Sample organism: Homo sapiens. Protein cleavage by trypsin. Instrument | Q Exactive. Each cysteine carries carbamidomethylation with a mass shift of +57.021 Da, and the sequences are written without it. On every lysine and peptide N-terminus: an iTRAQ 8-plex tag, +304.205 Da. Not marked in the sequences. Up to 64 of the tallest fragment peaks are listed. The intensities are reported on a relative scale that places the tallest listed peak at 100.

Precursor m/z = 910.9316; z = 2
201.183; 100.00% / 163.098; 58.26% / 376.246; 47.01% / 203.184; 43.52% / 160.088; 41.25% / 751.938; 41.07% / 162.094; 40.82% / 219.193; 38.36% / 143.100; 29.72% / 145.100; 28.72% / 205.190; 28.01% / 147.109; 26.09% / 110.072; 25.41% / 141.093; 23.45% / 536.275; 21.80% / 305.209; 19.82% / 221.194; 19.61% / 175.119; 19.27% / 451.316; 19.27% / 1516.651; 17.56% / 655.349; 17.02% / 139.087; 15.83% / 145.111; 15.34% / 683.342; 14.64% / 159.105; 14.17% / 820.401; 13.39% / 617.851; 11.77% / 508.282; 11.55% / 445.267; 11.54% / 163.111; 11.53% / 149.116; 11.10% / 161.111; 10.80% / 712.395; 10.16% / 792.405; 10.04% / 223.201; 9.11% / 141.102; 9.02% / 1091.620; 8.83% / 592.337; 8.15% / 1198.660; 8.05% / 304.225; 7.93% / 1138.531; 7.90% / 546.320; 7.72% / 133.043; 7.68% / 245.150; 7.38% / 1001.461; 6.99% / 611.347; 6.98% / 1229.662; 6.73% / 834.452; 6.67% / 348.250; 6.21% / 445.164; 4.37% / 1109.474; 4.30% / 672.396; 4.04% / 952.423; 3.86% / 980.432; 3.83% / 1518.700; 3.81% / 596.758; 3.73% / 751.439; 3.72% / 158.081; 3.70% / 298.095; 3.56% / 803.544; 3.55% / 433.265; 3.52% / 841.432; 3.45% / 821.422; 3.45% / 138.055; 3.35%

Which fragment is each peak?
- 376.246: b1
- 110.072: imm. H
- 536.275: b2
- 305.209: intact tag
- 451.316: y1
- 655.349: a3
- 683.342: b3
- 820.401: b4
- 508.282: a2
- 712.395: y3
- 792.405: a4
- 1138.531: y6
- 133.043: imm. C(cam)
- 1001.461: y5
- 611.347: y2
- 348.250: a1
- 445.164: int CFH
- 1109.474: b6
- 980.432: b5
- 596.758: b7-H2O 2+
- 841.432: y4

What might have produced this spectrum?
  ACFHCETCK (99%)

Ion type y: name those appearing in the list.
y1, y2, y3, y4, y5 and y6.